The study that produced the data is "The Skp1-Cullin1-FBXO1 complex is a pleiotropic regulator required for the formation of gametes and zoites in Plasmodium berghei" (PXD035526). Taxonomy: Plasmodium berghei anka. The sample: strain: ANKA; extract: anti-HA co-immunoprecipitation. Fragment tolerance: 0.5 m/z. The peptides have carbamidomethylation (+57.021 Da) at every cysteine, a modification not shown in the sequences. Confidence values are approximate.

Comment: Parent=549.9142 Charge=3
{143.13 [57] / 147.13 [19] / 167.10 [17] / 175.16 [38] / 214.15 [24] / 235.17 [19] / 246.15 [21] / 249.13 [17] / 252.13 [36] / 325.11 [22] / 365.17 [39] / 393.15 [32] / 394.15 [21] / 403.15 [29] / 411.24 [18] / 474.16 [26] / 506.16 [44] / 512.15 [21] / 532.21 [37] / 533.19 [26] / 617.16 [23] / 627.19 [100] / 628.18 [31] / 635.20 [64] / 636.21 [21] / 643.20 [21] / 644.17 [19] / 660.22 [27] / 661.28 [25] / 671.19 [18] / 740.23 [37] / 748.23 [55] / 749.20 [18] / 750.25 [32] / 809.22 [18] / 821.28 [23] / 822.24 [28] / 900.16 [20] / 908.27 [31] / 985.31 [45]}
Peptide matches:
* NHIM(ox)DLCIECQAK (prob. 0.99)
Molecular formula: C66H110N20O23S3 | Bonds covered: 9 of 12 | Precursor neutral mass: 1646.721 Da | Order not shown by the fragments: N1-H2, C10-A12
Labelled peaks:
{143.13 [57] unassigned / 147.13 [19] y1 / 167.10 [17] unassigned / 175.16 [38] unassigned / 214.15 [24] unassigned / 235.17 [19] unassigned / 246.15 [21] unassigned / 249.13 [17] unassigned / 252.13 [36] b2 / 325.11 [22] unassigned / 365.17 [39] b3 / 393.15 [32] unassigned / 394.15 [21] unassigned / 403.15 [29] unassigned / 411.24 [18] unassigned / 474.16 [26] unassigned / 506.16 [44] y4 / 512.15 [21] b4 / 532.21 [37] unassigned / 533.19 [26] unassigned / 617.16 [23] y5-H2O / 627.19 [100] b5 / 628.18 [31] b5 iso1 / 635.20 [64] y5 / 636.21 [21] y5 iso1 / 643.20 [21] b10-NH3^2 or b10-H2O^2 / 644.17 [19] unassigned / 660.22 [27] unassigned / 661.28 [25] unassigned / 671.19 [18] unassigned / 740.23 [37] b6 / 748.23 [55] y6 / 749.20 [18] y6 iso1 / 750.25 [32] unassigned / 809.22 [18] unassigned / 821.28 [23] unassigned / 822.24 [28] unassigned / 900.16 [20] b7 / 908.27 [31] y7 / 985.31 [45] unassigned}